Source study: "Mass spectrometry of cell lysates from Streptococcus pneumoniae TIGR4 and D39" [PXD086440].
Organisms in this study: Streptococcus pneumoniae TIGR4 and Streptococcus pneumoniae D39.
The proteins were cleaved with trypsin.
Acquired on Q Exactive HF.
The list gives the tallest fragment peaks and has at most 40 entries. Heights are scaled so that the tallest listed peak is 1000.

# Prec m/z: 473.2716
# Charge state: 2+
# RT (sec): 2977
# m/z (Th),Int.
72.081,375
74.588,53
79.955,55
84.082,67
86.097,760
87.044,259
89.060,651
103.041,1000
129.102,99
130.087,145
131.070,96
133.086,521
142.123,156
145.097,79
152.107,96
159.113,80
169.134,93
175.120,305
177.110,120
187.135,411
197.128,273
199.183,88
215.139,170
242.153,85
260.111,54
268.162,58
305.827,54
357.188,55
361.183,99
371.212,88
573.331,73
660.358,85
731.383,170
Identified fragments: 86.097 Imm-L/I | 72.081 Imm-V | 175.120 y1 | 197.128 b2-H2O | 215.139 b2 | 361.183 y3 | 660.358 y6 | 573.331 y5 | 268.162 b3-H2O
Best candidate: LTASVIADR
How sure: very strong
Modifications: none | Calculated mass: 944.5291 Da | Precursor error: -0.5 ppm | Share of listed intensity explained: 32% | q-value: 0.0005 | Protein match: Global transcriptional regulator CodY (codY, Q04JG7) | Position in protein: 205-213 | Neutral mass: 944.529 Da | Order not fixed by the main ion series: L1-T2, V5-I6, A7-D8